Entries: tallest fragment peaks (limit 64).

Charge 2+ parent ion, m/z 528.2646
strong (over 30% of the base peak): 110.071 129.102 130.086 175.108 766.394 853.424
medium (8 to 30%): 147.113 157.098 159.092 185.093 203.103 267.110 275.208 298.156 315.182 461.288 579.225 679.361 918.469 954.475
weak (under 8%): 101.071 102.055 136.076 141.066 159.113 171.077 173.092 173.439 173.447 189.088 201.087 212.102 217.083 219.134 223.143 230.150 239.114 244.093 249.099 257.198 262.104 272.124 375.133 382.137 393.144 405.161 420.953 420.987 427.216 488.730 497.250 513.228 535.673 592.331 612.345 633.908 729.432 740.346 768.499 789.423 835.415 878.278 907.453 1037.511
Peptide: TTSSSMWKK (confidence 0.99)
Modifications: none; Elemental formula: C45H74N12O15S; Matched intensity: 68%; Bond coverage: 8 of 8; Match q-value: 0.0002; Protein match: GATA zinc finger domain-containing protein 1 (GATAD1, Q8WUU5); Observed mass: 1054.515 Da; Order not fixed by the main ion series: none
Peak identities: 129.102 [y1-H2O] | 130.086 [y1-NH3] | 147.113 [y1] | 159.092 [immonium W] | 171.077 [internal-TS-H2O] | 175.108 [a2] | 185.093 [b2-H2O] | 189.088 [internal-TS] | 203.103 [b2] | 244.093 [internal-SSS-H2O] | 257.198 [y2-H2O] | 262.104 [internal-SSS] | 272.124 [b3-H2O] | 275.208 [y2] | 315.182 [internal-WK] | 393.144 [internal-SSSM] | 405.161 [internal-SMW] | 427.216 [y7(2+)] | 461.288 [y3] | 592.331 [y4] | 679.361 [y5] | 766.394 [y6] | 835.415 [y7-H2O] | 853.424 [y7] | 954.475 [y8]

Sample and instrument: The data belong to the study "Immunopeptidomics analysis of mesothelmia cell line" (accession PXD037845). Derived from Homo sapiens. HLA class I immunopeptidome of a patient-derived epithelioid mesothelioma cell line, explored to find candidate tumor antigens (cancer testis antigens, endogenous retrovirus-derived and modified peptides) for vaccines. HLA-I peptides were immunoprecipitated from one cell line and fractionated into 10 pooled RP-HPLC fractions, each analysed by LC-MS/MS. Take into account that no protease digestion was applied to these peptides. Spectrometer: Orbitrap Fusion.